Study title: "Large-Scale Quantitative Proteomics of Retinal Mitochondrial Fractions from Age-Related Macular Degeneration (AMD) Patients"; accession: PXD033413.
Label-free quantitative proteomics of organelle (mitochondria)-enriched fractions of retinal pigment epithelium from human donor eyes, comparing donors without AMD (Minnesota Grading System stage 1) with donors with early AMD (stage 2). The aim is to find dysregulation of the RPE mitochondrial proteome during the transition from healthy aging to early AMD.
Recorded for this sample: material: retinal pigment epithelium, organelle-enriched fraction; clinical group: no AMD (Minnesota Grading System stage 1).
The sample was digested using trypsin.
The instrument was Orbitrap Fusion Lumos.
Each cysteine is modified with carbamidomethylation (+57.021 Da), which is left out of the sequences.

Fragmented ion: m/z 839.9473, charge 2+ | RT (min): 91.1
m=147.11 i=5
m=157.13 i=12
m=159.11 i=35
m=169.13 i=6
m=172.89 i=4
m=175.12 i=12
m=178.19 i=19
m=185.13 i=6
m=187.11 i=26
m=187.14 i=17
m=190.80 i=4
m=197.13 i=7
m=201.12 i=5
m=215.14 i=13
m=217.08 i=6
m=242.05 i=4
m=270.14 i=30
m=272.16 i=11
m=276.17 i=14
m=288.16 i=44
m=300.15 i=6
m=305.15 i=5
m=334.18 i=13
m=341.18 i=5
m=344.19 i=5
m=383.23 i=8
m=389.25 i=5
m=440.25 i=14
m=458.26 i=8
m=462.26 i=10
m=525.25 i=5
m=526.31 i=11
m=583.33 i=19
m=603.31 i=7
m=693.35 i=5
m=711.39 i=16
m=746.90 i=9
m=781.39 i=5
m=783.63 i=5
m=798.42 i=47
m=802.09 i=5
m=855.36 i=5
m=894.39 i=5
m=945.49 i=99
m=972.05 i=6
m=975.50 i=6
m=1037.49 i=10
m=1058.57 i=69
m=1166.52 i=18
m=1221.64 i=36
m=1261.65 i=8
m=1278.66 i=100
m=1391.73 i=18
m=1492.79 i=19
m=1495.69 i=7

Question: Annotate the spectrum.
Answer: y1 +R (175.12), y2 +T (276.17), y3 +L (389.25), y4 +H (526.31), y5 +G (583.33), y6 +Q (711.39), y7 +S (798.42), y8 +F (945.49), y9 +L (1058.57), y10 +Y (1221.64), y11 +G (1278.66), y12 +L (1391.73), y13 +T (1492.79), y13^2 (746.90), b2 +SV (187.11), b3 +T (288.16), b5 +LG (458.26), y7-17 (781.39), b3-18 (270.14), b4-18 (383.23), b5-18 (440.25), b6-18 (603.31), a2 (159.11), internal TL-28 (187.14), internal TL-18 (197.13), internal VT (201.12), internal TL (215.14), internal TLG (272.16), internal LGY (334.18)

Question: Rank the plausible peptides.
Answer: SVTLGYLFSQGHLTR (prob. 0.99)

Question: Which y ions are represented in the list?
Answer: y1, y2, y3, y4, y5, y6, y7, y8, y9, y10, y11, y12 and y13.

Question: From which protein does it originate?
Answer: Double-stranded RNA-specific adenosine deaminase (ADAR, P55265), residues 1064 to 1078.

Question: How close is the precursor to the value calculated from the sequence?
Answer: Taking 839.9492 as the calculated m/z, the error equals -2.3 ppm.